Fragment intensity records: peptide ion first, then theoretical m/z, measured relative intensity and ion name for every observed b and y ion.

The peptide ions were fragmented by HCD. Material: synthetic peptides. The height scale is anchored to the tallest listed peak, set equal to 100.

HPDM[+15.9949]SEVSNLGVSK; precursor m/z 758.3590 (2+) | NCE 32
147.113  16 "y1"
234.145  66 "y2"
235.119  100 "b2"
333.213  11 "y3"
350.146  5 "b3"
390.235  32 "y4"
406.666  2 "b7^2+"
497.181  2 "b4"
503.319  14 "y5"
507.203  2 "b9^2+"
563.745  8 "b10^2+"
592.256  6 "b11^2+"
617.362  8 "y6"
689.830  59 "y13^2+"
704.394  22 "y7"
713.256  7 "b6"
803.462  12 "y8"
812.324  10 "b7"
899.356  4 "b8"
1013.399  17 "b9"
1019.537  12 "y10"
1126.483  4 "b10"
1166.572  12 "y11"
1183.505  22 "b11"
1281.599  26 "y12"
1282.573  15 "b12"
1369.605  3 "b13"
1378.652  14 "y13"

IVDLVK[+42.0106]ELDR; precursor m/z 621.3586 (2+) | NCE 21
175.119  6 "y1"
213.160  47 "b2"
290.146  21 "y2"
328.187  30 "b3"
401.227  3 "y6^2+"
403.230  8 "y3"
441.271  27 "b4"
457.769  3 "y7^2+"
515.282  15 "y8^2+"
532.273  23 "y4"
540.339  23 "b5"
564.817  7 "y9^2+"
702.378  65 "y5"
710.445  10 "b6"
801.446  41 "y6"
839.487  7 "b7"
914.531  16 "y7"
952.571  11 "b8"
1029.557  100 "y8"
1067.598  4 "b9"
1128.626  7 "y9"

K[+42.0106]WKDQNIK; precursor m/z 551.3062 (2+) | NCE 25
147.113  100 "y1"
260.197  17 "y2"
357.192  29 "b2"
374.240  3 "y3"
421.711  22 "b6^2+"
466.253  10 "y7^2+"
478.253  10 "b7^2+"
485.287  9 "b3"
502.298  28 "y4"
600.314  42 "b4"
617.325  24 "y5"
728.373  8 "b5"
745.420  68 "y6"
842.416  34 "b6"
931.500  19 "y7"
955.500  29 "b7"

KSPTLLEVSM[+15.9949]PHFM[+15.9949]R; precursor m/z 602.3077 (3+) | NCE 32
157.097  8 "b3^2+"
175.119  17 "y1"
216.134  32 "b2"
235.115  3 "y3^2+"
303.644  8 "y4^2+"
313.187  7 "b3"
322.154  10 "y2"
352.171  32 "y5^2+"
425.689  5 "y6^2+"
434.761  3 "b8^2+"
469.223  31 "y3"
518.739  19 "y8^2+"
527.319  10 "b5"
583.260  32 "y9^2+"
606.282  8 "y4"
639.802  44 "y10^2+"
696.344  32 "y11^2+"
703.334  100 "y5"
742.384  3 "b13^2+"
746.868  20 "y12^2+"
769.445  17 "b7"
795.394  46 "y13^2+"
838.910  14 "y14^2+"
868.514  10 "b8"
937.402  31 "y7"
955.546  5 "b9"
1036.470  17 "y8"
1165.513  19 "y9"
1278.597  10 "y10"

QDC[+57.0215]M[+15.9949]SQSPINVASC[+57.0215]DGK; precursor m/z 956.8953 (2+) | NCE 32
204.134  26 "y2"
319.161  20 "y3"
404.123  8 "b3"
479.192  23 "y4"
566.224  75 "y5"
637.261  100 "y6"
736.329  28 "y7"
850.372  49 "y8"
963.456  7 "y9"
1060.509  94 "y10"
1147.541  68 "y11"
1275.600  9 "y12"
1362.632  10 "y13"

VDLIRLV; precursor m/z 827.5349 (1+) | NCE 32
215.103  3 "b2"
231.170  2 "y2"
328.187  19 "b3"
387.271  4 "y3"
441.271  4 "b4"
500.355  2 "y4"
597.372  23 "b5"
613.440  100 "y5"
710.456  8 "b6"
728.466  25 "y6"